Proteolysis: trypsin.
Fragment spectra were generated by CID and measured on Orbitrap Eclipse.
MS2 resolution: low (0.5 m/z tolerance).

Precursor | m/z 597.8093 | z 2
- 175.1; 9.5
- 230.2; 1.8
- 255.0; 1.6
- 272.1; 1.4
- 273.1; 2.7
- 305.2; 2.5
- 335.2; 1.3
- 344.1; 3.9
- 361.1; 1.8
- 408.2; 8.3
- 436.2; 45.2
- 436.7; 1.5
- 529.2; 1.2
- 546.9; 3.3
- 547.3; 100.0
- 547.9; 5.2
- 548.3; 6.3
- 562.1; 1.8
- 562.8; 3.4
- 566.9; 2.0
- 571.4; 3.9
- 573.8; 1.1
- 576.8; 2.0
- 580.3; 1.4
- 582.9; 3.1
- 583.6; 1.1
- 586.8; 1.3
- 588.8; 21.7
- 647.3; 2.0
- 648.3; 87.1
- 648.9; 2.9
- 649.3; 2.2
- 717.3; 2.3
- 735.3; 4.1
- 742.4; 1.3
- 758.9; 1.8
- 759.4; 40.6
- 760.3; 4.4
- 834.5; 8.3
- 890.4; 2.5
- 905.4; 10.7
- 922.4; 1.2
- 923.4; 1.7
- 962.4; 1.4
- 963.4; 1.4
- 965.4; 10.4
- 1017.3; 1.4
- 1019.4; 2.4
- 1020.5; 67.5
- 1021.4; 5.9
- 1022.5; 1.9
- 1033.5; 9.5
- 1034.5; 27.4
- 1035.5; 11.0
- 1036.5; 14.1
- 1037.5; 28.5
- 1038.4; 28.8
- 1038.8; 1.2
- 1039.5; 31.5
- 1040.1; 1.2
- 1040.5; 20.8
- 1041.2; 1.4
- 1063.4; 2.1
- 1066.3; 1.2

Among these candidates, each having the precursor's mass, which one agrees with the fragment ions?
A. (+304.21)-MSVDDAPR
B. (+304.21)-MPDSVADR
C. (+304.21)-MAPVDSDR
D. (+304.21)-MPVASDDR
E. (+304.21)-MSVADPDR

(+304.21)-MPDSVADR, choice B. Match counts for b and y ions: 6 for A, 11 for B, 5 for C, 6 for D and 5 for E.

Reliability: 0.99
Marked peaks: 175.1 = y(1); 273.1 = y(2)-NH3; 344.1 = y(3)-NH3; 361.1 = y(3); 408.2 = a(1); 436.2 = b(1); 547.3 = y(5); 588.8 = prec-H2O(2+); 648.3 = b(3); 717.3 = b(4)-H2O; 735.3 = b(4); 759.4 = y(7); 760.3 = y(7)+i; 834.5 = b(5); 905.4 = b(6); 1020.5 = b(7); 1021.4 = b(7)+i